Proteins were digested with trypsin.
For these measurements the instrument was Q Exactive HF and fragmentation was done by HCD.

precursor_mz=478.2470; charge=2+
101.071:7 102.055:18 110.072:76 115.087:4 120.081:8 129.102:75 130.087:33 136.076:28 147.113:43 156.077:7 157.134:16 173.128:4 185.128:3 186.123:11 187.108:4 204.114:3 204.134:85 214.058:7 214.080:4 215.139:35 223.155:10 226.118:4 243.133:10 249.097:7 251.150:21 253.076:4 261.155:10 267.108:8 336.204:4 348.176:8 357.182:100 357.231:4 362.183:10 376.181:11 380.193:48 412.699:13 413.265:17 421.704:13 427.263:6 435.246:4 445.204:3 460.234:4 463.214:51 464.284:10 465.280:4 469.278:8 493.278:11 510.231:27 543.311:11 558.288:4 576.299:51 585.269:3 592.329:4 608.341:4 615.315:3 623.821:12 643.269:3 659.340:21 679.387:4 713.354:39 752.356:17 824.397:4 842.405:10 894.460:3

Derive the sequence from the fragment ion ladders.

Precursor record: m/z 478.2470 | charge 2+ | neutral mass 954.479 Da.

Series: y; read from: C-terminus; start: water plus a proton (19.018):
y1 147.113: +128.095 = K
y2 204.134: +57.021 = G
y4 376.181: +172.047 = possibly D + G
y5 463.214: +87.033 = S
y6 576.299: +113.085 = L/I
y7 713.354: +137.055 = H
y8 842.405: +129.051 = E
From: last y ion; to: whole peptide (MH+); difference: 113.08 = L/I

b series, read from the N-terminus, starting from a proton (1.007):
b2 243.133: +242.126 = possibly E + L/I, or K + N
b3 380.193: +137.060 = H
b4 493.278: +113.085 = L/I
b? 752.356: +259.078 = a gap, not read here
Step from the final b ion to the whole peptide (MH+ - H2O): 185.12 = possibly G + K

These steps get as far as LEHLS[gap 172.047]GK, leaving the gaps open. L stands for leucine or isoleucine, which have the same mass.

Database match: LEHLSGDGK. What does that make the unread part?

GD accounts for the 172.047 gap (calc. 172.048).
The whole peptide comes to 954.477 Da, against 954.479 measured.

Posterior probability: 99%
Explained peaks: E immonium (102.055) | H immonium (110.072) | y1-H2O (129.102) | y1-NH3 (130.087) | y1 (147.113) | y2-H2O (186.123) | y2-NH3 (187.108) | y2 (204.134) | a2 (215.139) | int HL-CO (223.155) | b2 (243.133) | int EH-H2O (249.097) | int HL (251.150) | int EH (267.108) | y7-H2O++ (348.176) | y7++ (357.182) | b3-H2O (362.183) | y4 (376.181) | b3 (380.193) | y8-H2O++ (412.699) | y8++ (421.704) | y5-H2O (445.204) | y5 (463.214) | a4 (465.280) | b4 (493.278) | y6-H2O (558.288) | y6 (576.299) | y7 (713.354) | b7 (752.356) | y8-H2O (824.397) | y8 (842.405)